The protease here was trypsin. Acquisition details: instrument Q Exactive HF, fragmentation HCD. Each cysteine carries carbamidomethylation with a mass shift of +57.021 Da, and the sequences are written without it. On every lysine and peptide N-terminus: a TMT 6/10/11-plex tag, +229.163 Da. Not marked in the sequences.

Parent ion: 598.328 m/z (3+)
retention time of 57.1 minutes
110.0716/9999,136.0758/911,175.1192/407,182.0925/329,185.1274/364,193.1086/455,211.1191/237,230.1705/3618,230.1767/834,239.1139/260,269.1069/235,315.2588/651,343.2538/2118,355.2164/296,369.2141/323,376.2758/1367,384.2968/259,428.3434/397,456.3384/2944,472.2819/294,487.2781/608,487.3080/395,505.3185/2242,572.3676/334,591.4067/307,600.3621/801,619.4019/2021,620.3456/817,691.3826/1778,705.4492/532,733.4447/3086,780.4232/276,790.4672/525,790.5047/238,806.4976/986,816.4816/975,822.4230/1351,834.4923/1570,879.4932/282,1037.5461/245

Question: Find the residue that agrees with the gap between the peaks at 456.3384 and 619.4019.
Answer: Gap 163.0635: tyrosine (Y), residue mass 163.0633.

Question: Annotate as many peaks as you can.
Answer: y1 at 376.2758 | y2 at 505.3185 | y3 at 620.3456 | y4 at 691.3826 | y5 at 822.4230 | b1 at 343.2538 | b2 at 456.3384 | b3 at 619.4019 | b4 at 733.4447 | b5 at 834.4923 | y2-H2O at 487.3080 | b5-H2O at 816.4816 | a1 at 315.2588 | a2 at 428.3434 | a3 at 591.4067 | a4 at 705.4492 | a5 at 806.4976 | TH-CO internal at 211.1191 | TH internal at 239.1139 | HM internal at 269.1069 | H immonium at 110.0716 | Y immonium at 136.0758 | intact tag at 230.1705

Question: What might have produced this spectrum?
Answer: LIYNTHMADEK
Confidence: 99%
Other possibilities: none close

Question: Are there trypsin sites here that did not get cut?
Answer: It has none.

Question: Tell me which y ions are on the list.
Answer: y1, y2, y3, y4 and y5.

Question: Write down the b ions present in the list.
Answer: b1, b2, b3, b4 and b5.